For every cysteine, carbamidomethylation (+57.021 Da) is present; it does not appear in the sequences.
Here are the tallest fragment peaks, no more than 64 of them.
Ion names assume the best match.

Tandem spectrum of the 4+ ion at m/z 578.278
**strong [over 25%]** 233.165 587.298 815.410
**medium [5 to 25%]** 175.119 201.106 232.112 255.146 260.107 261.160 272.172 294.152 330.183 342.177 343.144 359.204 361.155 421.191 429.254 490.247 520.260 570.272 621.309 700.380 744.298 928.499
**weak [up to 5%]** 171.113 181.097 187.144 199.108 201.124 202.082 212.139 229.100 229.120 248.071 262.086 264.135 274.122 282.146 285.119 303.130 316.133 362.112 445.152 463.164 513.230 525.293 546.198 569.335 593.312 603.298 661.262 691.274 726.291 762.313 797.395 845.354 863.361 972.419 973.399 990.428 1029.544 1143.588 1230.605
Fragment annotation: TP-CO internal at 171.113, y1 at 175.119, TP-H2O internal at 181.097, TP internal at 199.108, PM-CO internal at 201.106, VT internal at 201.124, SN internal at 202.082, PM internal at 229.100, ID internal at 229.120, CV-CO internal at 232.112, a2 at 233.165, CS internal at 248.071, y2-NH3 at 255.146, CV internal at 260.107, b2 at 261.160, TC internal at 262.086, y2 at 272.172, IC internal at 274.122, SNT-H2O internal at 285.119, y5++ at 294.152, SNT internal at 303.130, PMS internal at 316.133, y3-NH3 at 342.177, CVT-H2O internal at 343.144, y3 at 359.204, CVT internal at 361.155, CSN internal at 362.112, b3 at 421.191, TCSN internal at 463.164, y4 at 490.247, b4 at 520.260, y5-NH3 at 570.272, y5 at 587.298, a5 at 593.312, b5-H2O at 603.298, b5 at 621.309, PTTCSN internal at 661.262, y6 at 700.380, y7-H2O at 797.395, y7 at 815.410, y8 at 928.499, y9 at 1029.544, y10 at 1143.588
Assignment: FICVTPTTCSNTIDLPMSPR - confident
PTMs: only the fixed ones
Elemental formula: C98H160N26O32S3
Bond coverage: 14 of 19
Species: Homo sapiens
Measured neutral mass: 2309.083 Da
Residues the ladder does not order: F1-I2, P6-S10

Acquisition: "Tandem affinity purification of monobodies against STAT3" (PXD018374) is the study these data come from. In terms of species, the sample is from Homo sapiens. Source instrument: Q Exactive.